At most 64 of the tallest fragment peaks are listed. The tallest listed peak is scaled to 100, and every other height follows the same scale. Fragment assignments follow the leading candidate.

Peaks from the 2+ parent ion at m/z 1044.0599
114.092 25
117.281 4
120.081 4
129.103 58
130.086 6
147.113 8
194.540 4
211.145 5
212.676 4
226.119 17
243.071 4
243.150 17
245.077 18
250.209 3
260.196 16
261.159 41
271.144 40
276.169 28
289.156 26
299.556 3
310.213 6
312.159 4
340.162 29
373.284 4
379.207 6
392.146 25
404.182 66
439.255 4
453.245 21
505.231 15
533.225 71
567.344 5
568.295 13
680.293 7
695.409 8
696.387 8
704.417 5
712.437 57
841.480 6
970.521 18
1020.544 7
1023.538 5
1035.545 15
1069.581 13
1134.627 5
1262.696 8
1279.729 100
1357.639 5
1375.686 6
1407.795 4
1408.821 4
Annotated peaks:
a1 114.092
F immonium 120.081
y1-H2O 129.103
y1-NH3 130.086
y1 147.113
internal PL 211.145
internal PQ 226.119
internal DE 245.077
y2 260.196
a2 261.159
b2-H2O 271.144
internal FK 276.169
b2 289.156
internal PLV 310.213
internal PQN 340.162
y3 373.284
internal FDE 392.146
b3 404.182
internal PLVE 439.255
internal PQNL 453.245
a4 505.231
b4 533.225
internal PLVEE 568.295
b5 680.293
y6-NH3 695.409
y12++ 704.417
y6 712.437
y7 841.480
y8 970.521
parent-NH3++ 1035.545
y9 1069.581
y11-NH3 1262.696
y11 1279.729
b11 1375.686
Match: [+42.0106]-VFDEFKPLVEEPQNLIK
Match confidence: probable, 90%
Other candidates: none
PTMs: acetylation on the N-terminus
Bonds covered: 12 of 16
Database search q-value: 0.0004
Protein: Albumin (ALB, P02768)
Residues: 397-413
Taxon: Homo sapiens
Neutral mass: 2086.105 Da

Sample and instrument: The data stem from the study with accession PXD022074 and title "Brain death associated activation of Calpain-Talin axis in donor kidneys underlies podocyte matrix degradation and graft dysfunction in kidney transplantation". The analysed material came from Homo sapiens. Conditions of this sample: run type: fraction series; material: kidney cortex biopsy, pooled; fraction: gel slice 10. The digest was prepared with trypsin. MS/MS acquired on Q Exactive HF.